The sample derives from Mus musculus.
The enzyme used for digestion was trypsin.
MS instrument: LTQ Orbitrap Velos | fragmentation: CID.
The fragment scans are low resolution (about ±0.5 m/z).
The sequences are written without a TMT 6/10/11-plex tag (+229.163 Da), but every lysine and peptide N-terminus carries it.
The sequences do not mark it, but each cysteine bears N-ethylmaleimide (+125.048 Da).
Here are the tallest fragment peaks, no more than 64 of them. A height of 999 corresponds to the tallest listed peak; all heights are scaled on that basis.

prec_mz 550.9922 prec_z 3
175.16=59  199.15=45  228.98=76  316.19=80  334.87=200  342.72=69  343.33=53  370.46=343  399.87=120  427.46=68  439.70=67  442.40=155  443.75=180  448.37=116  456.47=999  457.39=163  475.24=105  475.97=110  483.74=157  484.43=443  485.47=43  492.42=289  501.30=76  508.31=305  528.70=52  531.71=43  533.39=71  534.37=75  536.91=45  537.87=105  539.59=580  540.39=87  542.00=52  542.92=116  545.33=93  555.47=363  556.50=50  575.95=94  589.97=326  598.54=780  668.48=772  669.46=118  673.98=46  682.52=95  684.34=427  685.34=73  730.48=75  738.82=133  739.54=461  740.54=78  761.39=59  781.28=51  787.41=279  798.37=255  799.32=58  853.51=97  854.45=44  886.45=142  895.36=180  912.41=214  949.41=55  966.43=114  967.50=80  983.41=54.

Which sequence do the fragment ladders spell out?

For precursor m/z 550.9922 and charge 3+: neutral mass 1649.955 Da.

Reading the y ions from the C-terminus, with water plus a proton (19.018) as the start:
y1 175.16: +156.14 = R
y ion 684.34: +509.18 = a gap (residues unknown)
y ion 798.37: +114.03 = N
y ion 912.41: +114.04 = N
y ion 983.41: +71.00 = A
The last y ion falls 667.55 short of MH+, which corresponds to a gap (residues unknown)

Here is the b series, read from the N-terminus and starting from a proton (1.007):
b1 343.33: +342.32 = L/I with the terminal +229.16
b2 442.40: +99.07 = V
b3 555.47: +113.07 = L/I
b4 668.48: +113.01 = L/I
b5 739.54: +71.06 = A
b6 853.51: +113.97 = N

So far the sequence reads LVLLANN<509.18>R, with masses in place of the unread parts. Any L could be I.

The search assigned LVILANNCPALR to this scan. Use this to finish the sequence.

C[Nethylmaleimide]PAL accounts for the 509.18 gap (calc. 509.231).
Calculated mass 1649.949 Da; observed 1649.955 Da.

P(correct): 99%
Fragment assignments: 456.47 = y4 or y7(2+) | 598.54 = b8(2+) | 668.48 = b4 | 739.54 = b5 | 484.43 = b7(2+) | 684.34 = y5 | 555.47 = b3 | 370.46 = b5(2+) | 492.42 = y8(2+) | 798.37 = y6 | 912.41 = y7 | 334.87 = b4(2+) | 442.40 = b2 | 738.82 = b11(2+) | 399.87 = y6(2+) | 669.46 = b4 iso1 | 966.43 = y8-NH3 | 853.51 = b6 | 682.52 = b10(2+) | 545.33 = prec-H2O(3+) | 967.50 = y8-NH3 iso1 | 740.54 = b5 iso1 | 685.34 = y5 iso1 | 342.72 = y5(2+) | 427.46 = b6(2+) | 175.16 = y1 | 799.32 = y6 iso1 | 983.41 = y8 | 343.33 = b1 | 556.50 = b3 iso1 | 854.45 = b6 iso1